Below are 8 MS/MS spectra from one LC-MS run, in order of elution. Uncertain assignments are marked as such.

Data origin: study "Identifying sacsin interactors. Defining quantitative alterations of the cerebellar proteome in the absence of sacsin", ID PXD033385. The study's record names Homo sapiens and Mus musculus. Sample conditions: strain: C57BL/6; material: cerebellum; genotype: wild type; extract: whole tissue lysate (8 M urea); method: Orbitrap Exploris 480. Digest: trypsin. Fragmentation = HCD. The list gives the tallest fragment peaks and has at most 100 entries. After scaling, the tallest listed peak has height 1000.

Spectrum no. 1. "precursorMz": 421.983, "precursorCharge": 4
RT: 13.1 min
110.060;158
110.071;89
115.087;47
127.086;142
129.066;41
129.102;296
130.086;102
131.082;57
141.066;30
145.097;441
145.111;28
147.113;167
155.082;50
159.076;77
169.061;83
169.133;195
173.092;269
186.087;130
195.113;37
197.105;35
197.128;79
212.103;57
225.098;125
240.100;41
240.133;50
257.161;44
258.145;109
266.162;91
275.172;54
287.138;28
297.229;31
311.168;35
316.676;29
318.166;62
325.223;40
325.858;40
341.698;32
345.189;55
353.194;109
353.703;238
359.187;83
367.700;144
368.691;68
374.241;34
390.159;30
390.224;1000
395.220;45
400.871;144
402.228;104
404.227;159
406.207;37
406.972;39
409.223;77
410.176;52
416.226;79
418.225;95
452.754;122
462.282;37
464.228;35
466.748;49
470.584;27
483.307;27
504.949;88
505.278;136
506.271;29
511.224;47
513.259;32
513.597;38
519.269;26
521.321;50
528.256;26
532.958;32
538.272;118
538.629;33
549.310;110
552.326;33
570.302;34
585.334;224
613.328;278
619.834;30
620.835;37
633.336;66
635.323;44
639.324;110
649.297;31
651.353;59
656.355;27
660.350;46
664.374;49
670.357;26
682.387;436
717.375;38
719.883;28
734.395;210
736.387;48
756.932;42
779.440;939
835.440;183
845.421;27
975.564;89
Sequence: ATGQSHKPVPPT[-18.0106]QVQK, probability 85% or none of these, probability 15%
Modified residues: dehydration on T12; Chemical formula: C74H121N23O22; Theoretical neutral mass: 1683.9057 Da
Fragment ions: y_1 at 147.113, y_2 at 275.172, y_3 at 374.241, y_5 at 585.334, y_6 at 682.387, y_6++ at 341.698, y_7 at 779.440, y_7++ at 390.224, y_9 at 975.564, y_10++ at 552.326, y_12++ at 664.374, y_14+++ at 504.949, y_15+++ at 538.629, y_15++++ at 404.227, b_2 at 173.092, y_1-H2O at 129.102, y_1-NH3 at 130.086, y_2-H2O at 257.161, y_2-NH3 at 258.145, y_13-NH3++ at 719.883, b_2-H2O at 155.082, b_3-H2O at 212.103, a_2 at 145.097, TG-CO internal at 131.082, TG-H2O internal at 141.066, TG internal at 159.076, PV-CO internal at 169.133, GQ internal at 186.087, PP internal at 195.113, SH-CO internal at 197.105, PV internal at 197.128, SH internal at 225.098, HK internal at 266.162, T[-18.0106]QV internal at 311.168, KPV internal at 325.223, SHK internal at 353.194, PPT[-18.0106]Q internal at 406.207, GQSH internal at 410.176, HKPV internal at 462.282, PPT[-18.0106]QV internal at 505.278, PPT[-18.0106]QVQ internal at 633.336, Imm-H at 110.071

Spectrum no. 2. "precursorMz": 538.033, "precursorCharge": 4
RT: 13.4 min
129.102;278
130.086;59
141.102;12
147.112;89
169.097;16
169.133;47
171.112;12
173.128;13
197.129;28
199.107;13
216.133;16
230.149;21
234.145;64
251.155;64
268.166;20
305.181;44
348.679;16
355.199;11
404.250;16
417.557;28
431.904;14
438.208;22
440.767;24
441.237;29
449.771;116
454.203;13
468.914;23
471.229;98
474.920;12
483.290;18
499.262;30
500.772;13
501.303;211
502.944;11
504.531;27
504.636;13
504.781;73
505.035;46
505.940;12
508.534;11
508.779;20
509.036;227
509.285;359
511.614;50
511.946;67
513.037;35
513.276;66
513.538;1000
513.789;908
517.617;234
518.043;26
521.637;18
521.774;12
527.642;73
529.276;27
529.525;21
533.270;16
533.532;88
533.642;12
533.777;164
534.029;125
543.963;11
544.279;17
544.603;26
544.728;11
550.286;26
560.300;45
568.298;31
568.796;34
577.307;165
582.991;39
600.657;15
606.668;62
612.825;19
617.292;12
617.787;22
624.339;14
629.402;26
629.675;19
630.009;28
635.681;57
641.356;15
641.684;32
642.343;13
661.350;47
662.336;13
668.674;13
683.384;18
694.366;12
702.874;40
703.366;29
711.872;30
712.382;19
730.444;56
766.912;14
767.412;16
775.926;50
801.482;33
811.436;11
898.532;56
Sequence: QRADS[+79.9663]RESLKPATKPVASK, probability 70% or QRADSRES[+79.9663]LKPATKPVASK, probability 25%
Source protein: Microtubule-associated protein 1B (Map1b, P14873); Species: Mus musculus
Fragment ions (best match): y_1 at 147.112, y_2 at 234.145, y_3 at 305.181, y_4 at 404.250, y_5 at 501.303, y_5++ at 251.155, y_6 at 629.402, y_7 at 730.444, y_8 at 801.482, y_9 at 898.532, y_9++ at 449.771, y_14+++ at 504.636, y_15+++ at 560.300, b_4 at 471.229, y_1-H2O at 129.102, y_1-NH3 at 130.086, y_2-H2O at 216.133, y_5-H2O at 483.290, y_9-H2O++ at 440.767, b_4-NH3 at 454.203, b_6-H3PO4++ at 348.679, b_10-H3PO4++ at 577.307, b_10-H2O++ at 617.292, b_10-NH3++ at 617.787, b_12-H3PO4++ at 661.350, b_13-H3PO4++ at 711.872, b_14-H3PO4++ at 775.926, parent-H3PO4++++ at 513.538, parent-H2O++++ at 533.532, parent-NH3++++ at 533.777, PA-CO internal at 141.102, PA internal at 169.097, PV-CO internal at 169.133, VA internal at 171.112, PV internal at 197.129, TK internal at 230.149, PVA internal at 268.166, PVAS internal at 355.199, parent-H3PO4++++ M+1 at 513.789, parent-NH3++++ M+1 at 534.029

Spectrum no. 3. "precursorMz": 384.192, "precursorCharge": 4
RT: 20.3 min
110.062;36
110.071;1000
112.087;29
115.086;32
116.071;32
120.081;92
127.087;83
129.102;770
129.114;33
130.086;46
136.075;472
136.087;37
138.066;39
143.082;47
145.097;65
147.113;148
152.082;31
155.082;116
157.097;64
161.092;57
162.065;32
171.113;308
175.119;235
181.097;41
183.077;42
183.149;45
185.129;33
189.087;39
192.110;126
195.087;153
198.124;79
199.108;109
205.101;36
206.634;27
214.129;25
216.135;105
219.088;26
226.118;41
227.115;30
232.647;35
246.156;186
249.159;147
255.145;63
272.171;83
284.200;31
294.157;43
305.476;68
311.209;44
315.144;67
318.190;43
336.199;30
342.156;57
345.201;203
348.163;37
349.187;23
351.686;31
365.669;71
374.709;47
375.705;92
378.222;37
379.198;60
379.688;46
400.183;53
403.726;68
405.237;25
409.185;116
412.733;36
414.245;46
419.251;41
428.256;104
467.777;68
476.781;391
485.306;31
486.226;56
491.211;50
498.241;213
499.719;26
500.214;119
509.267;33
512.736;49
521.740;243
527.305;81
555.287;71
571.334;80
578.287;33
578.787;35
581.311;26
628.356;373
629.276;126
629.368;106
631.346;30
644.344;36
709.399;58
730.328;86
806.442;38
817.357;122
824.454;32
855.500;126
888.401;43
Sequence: SKYLAT[-18.0106]ASTMDHAR, probability 90%
Modified residues: dehydration on T6; Chemical formula: C65H104N20O21S; Theoretical neutral mass: 1532.7406 Da
Fragment ions: y_1 at 175.119, y_2 at 246.156, y_3++ at 192.110, y_4 at 498.241, y_5 at 629.276, y_5++ at 315.144, y_6 at 730.328, y_6++ at 365.669, y_7 at 817.357, y_7++ at 409.185, y_8 at 888.401, y_9++ at 486.226, y_10++ at 521.740, y_10+++ at 348.163, y_11++ at 578.287, b_2 at 216.135, b_3 at 379.198, y_7-H2O++ at 400.183, y_10-H2O++ at 512.736, b_2-H2O at 198.124, b_2-NH3 at 199.108, b_3-H2O++ at 181.097, b_6-H2O at 628.356, parent-H2O++++ at 379.688, AT[-18.0106]-CO internal at 127.087, AT[-18.0106] internal at 155.082, ST-CO internal at 161.092, LA internal at 185.129, ST internal at 189.087, AT[-18.0106]A internal at 226.118, Imm-H at 110.071, Imm-R-NH3 at 112.087, Imm-R at 129.114, Imm-Y at 136.075, y_11++ M+1 at 578.787

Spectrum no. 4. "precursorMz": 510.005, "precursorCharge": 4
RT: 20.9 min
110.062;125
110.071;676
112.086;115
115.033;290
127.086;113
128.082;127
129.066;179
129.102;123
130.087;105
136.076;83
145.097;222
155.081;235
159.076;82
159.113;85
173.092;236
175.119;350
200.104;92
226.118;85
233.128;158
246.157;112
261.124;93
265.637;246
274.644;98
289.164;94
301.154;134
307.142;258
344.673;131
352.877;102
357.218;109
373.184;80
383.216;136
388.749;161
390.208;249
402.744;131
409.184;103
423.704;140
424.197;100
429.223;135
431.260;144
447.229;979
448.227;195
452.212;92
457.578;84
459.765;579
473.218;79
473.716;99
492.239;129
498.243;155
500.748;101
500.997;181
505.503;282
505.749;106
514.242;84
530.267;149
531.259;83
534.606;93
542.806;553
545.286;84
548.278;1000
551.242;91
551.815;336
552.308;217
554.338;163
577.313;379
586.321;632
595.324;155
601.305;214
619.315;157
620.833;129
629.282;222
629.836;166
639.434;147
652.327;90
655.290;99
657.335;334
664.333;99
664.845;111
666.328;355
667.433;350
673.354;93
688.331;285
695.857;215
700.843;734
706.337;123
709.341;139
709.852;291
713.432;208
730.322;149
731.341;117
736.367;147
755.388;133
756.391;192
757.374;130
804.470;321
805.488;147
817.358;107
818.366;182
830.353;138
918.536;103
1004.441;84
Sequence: RVLGQLHGGPS[-18.0106]SC[+57.0215]SATGTNR, probability 40% or RVLGQLHGGPSSC[+57.0215]S[-18.0106]ATGTNR, probability 30% or RVLGQLHGGPSS[-18.0106]C[+57.0215]SATGTNR, probability 20%
Source protein: Protease 1 (P15636); Species: Achromobacter lyticus
Fragment ions (best match): y_1 at 175.119, y_2 at 289.164, y_3 at 390.208, y_4 at 447.229, y_5 at 548.278, y_5++ at 274.644, y_6 at 619.315, y_7 at 706.337, b_5 at 554.338, b_6 at 667.433, b_7 at 804.470, b_7++ at 402.744, b_8++ at 431.260, b_9 at 918.536, b_9++ at 459.765, b_11++ at 542.806, b_12++ at 586.321, b_13++ at 666.328, b_14++ at 709.852, y_3-NH3 at 373.184, y_4-H2O at 429.223, y_5-H2O at 530.267, y_5-NH3 at 531.259, y_5-H2O++ at 265.637, y_6-H2O at 601.305, y_6-H2O++ at 301.154, y_7-H2O at 688.331, y_7-H2O++ at 344.673, y_10-H2O at 1004.441, y_11-H2O++ at 551.242, b_12-H2O++ at 577.313, b_13-H2O++ at 657.335, b_14-H2O++ at 700.843, b_15-H2O++ at 736.367, a_6 at 639.434, parent-H2O++++ at 505.503, parent-NH3++++ at 505.749, GP-CO internal at 127.086, AT-CO internal at 145.097, GP internal at 155.081, SA internal at 159.076, AT internal at 173.092, Imm-H at 110.071, Imm-R-NH3 at 112.086

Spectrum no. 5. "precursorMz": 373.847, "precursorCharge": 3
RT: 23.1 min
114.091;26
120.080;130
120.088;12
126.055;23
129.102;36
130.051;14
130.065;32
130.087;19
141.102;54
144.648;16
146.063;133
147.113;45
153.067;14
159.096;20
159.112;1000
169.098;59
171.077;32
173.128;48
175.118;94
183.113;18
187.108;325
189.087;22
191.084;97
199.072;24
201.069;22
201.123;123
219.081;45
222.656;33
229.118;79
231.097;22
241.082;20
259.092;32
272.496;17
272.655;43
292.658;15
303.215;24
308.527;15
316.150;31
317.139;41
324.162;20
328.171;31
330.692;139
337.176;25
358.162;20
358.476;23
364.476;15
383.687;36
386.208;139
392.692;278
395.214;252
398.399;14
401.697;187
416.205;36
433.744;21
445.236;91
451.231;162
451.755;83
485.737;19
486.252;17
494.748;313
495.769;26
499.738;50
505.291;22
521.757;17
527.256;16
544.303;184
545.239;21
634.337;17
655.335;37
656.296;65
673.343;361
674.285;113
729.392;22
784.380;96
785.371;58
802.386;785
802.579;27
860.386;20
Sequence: no peptide assigned

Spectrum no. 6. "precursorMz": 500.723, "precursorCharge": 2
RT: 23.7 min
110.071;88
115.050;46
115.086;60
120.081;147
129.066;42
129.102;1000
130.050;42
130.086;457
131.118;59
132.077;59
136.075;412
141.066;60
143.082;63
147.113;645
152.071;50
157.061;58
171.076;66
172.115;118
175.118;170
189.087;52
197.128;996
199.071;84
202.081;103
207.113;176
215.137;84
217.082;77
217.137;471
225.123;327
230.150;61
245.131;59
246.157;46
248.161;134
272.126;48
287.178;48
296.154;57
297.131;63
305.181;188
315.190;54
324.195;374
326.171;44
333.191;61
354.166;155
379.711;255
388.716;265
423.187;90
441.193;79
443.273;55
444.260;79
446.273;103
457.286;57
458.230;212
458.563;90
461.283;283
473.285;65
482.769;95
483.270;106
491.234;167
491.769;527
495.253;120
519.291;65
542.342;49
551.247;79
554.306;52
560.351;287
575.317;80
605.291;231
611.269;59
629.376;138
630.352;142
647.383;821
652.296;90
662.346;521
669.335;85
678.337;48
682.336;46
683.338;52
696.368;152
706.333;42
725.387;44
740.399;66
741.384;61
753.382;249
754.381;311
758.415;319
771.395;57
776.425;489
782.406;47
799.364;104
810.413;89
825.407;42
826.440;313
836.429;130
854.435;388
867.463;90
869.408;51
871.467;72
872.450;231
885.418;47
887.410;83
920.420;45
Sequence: SNFTVDCSK, probability 50% or none of these, probability 50%
Fragment ions: y_1 at 147.113, y_5 at 551.247, y_6 at 652.296, y_7 at 799.364, b_2 at 202.081, y_1-H2O at 129.102, y_1-NH3 at 130.086, Imm-F at 120.081

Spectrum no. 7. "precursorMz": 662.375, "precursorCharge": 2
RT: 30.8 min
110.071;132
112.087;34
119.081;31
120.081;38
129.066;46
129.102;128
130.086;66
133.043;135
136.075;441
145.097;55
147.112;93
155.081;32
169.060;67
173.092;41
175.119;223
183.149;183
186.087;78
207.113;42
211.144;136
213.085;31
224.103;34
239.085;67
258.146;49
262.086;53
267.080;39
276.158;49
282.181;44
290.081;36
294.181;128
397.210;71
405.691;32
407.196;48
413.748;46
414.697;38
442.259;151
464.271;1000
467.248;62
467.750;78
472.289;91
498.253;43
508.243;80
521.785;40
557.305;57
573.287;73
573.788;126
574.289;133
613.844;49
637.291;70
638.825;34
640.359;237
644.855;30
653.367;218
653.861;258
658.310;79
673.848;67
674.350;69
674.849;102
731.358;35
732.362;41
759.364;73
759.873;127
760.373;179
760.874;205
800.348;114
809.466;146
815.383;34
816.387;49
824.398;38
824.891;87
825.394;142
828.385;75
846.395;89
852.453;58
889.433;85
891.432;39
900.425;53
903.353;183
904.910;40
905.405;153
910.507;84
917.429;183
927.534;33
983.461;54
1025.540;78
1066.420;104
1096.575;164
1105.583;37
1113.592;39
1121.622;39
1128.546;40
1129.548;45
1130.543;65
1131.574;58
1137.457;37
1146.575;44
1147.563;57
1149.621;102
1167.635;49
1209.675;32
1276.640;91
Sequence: PLADTPTRPVTR, probability 90%
Modified residues: none; Chemical formula: C57H98N18O18; Theoretical neutral mass: 1322.7306 Da
Fragment ions: y_1 at 175.119, y_4 at 472.289, y_7++ at 413.748, y_8 at 927.534, y_8++ at 464.271, y_9++ at 521.785, y_10 at 1113.592, y_10++ at 557.305, y_11++ at 613.844, b_2 at 211.144, b_3 at 282.181, b_4 at 397.210, b_5 at 498.253, b_8 at 852.453, b_11 at 1149.621, y_7-NH3 at 809.466, y_8-NH3 at 910.507, y_9-NH3 at 1025.540, y_10-NH3 at 1096.575, a_2 at 183.149, a_11 at 1121.622, parent-H2O++ at 653.367, parent-NH3++ at 653.861, Imm-R-NH3 at 112.087

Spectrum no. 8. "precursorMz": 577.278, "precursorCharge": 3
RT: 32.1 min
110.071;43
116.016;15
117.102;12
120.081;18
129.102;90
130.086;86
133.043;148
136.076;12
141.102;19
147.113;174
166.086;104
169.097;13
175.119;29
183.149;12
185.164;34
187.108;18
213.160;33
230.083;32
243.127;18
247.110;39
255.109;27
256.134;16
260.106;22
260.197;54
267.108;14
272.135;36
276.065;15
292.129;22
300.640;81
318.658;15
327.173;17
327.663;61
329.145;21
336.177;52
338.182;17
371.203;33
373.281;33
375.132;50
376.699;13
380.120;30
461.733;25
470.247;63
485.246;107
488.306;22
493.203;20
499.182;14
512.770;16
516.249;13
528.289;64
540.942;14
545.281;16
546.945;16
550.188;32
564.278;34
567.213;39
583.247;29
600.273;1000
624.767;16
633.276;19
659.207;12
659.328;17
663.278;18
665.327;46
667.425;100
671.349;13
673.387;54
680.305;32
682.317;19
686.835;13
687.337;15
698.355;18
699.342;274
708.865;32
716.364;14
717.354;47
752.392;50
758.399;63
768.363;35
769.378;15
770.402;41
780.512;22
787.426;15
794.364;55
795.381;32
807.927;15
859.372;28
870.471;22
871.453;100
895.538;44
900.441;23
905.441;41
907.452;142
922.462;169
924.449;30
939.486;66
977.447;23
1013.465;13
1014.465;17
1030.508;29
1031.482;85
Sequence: DRVNDVC[+57.0215]TN[-17.0265]GQDLIK, probability 70% or none of these, probability 30%
Fragment ions: y_1 at 147.113, y_2 at 260.197, y_3 at 373.281, y_4 at 488.306, y_6 at 673.387, y_7 at 770.402, y_8 at 871.453, y_9 at 1031.482, y_9++ at 516.249, b_2 at 272.135, b_3 at 371.203, b_4 at 485.246, b_4++ at 243.127, b_5 at 600.273, b_5++ at 300.640, b_6 at 699.342, b_7 at 859.372, y_1-H2O at 129.102, y_1-NH3 at 130.086, y_7-H2O at 752.392, y_7-H2O++ at 376.699, y_9-H2O at 1013.465, b_2-NH3 at 255.109, b_5-NH3 at 583.247, b_5-NH3++ at 292.129, b_6-NH3 at 682.317, a_6 at 671.349, VC[+57.0215] internal at 260.106, VND internal at 329.145, DVC[+57.0215] internal at 375.132, Imm-C(cam) at 133.043